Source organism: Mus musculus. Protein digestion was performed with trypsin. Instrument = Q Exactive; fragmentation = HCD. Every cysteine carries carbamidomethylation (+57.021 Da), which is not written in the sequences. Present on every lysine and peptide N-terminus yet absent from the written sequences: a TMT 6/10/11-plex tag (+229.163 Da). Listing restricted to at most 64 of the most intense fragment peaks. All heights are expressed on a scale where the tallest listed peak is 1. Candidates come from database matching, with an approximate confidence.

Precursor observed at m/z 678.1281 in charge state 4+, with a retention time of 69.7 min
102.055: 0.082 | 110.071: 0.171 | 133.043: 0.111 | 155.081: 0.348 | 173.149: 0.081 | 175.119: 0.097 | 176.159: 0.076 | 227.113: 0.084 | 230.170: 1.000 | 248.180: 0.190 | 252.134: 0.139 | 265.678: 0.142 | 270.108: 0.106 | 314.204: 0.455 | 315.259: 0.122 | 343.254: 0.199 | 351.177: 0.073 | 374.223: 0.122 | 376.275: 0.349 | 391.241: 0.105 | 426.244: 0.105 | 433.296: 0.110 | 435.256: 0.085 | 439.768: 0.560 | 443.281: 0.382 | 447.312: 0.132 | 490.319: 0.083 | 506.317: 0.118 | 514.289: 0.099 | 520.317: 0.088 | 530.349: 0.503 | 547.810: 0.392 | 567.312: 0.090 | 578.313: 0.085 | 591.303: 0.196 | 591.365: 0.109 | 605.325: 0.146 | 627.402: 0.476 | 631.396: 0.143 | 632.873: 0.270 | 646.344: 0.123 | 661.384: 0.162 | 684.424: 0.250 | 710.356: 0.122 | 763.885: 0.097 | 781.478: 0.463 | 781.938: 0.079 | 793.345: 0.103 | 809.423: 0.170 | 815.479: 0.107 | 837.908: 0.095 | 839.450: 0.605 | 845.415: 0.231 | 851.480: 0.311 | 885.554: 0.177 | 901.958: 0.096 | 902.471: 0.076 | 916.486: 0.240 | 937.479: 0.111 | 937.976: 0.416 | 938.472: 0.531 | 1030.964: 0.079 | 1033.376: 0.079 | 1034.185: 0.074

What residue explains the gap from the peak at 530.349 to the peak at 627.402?
Delta = 97.053; match: proline (P) (residue mass 97.053).

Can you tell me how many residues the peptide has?
The peptide is 23 residues long.

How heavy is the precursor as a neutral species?
2708.483 Da [(m/z − 1.00728) × 4].

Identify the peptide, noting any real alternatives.
1) GSPGKPGPQGPSGDPGPPGPPGK (high)

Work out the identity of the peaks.
y(1) +K 376.275; y(2) +G 433.296; y(3) +P 530.349; y(3)++ 265.678; y(4) +P 627.402; y(4)++ 314.204; y(5) +G 684.424; y(6) +P 781.478; y(6)++ 391.241; y(7)++ +P 439.768; y(12)++ 646.344; b(2) +GS 374.223; b(5) +PGK 885.554; b(5)++ 443.281; b(7)++ +PG 520.317; b(9)++ +PQ 632.873; b(10)++ +G 661.384; b(13)++ +PSG 781.938; b(14)++ +D 839.450; b(16)++ +PG 916.486; int(PG) 155.081; int(PGP) 252.134; int(GDP) 270.108; intact tag 230.170

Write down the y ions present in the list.
y1, y2, y3, y4, y5, y6, y7 and y12.

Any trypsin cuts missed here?
Zero missed sites.

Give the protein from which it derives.
Collectin-12 (Colec12, Q8K4Q8), residues 512 to 534.

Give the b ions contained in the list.
b2, b5, b7, b9, b10, b13, b14 and b16.